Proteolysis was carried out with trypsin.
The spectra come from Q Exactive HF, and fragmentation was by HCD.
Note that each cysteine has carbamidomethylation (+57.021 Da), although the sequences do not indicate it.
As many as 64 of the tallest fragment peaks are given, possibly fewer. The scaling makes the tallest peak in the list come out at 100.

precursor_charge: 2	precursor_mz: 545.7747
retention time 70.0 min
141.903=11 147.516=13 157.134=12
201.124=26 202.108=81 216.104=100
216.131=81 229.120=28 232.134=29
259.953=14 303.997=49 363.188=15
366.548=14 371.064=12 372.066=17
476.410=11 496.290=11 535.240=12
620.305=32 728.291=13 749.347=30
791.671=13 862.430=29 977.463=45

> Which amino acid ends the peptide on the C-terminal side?
K = lysine.

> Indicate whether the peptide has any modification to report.
No, none to report.

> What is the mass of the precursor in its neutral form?
1089.535 Da, found by subtracting 1.00728 from the m/z and multiplying the difference by 2.

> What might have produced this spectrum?
LDLEAWTDK
Confidence in the match: 99%

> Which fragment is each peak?
363.188 y3, 620.305 y5, 749.347 y6, 862.430 y7, 977.463 y8, 229.120 b2, 201.124 a2

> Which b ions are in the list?
b2.

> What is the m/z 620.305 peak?
The ion observed at m/z 620.305 is y5. It represents the last 5 residues (AWTDK), charge 1+.

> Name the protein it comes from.
Voltage-dependent calcium channel subunit alpha-2/delta-2a precursor (cacna2d2a, A0AB40E7N5), residues 815 to 823.

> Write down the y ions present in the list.
y3, y5, y6, y7 and y8.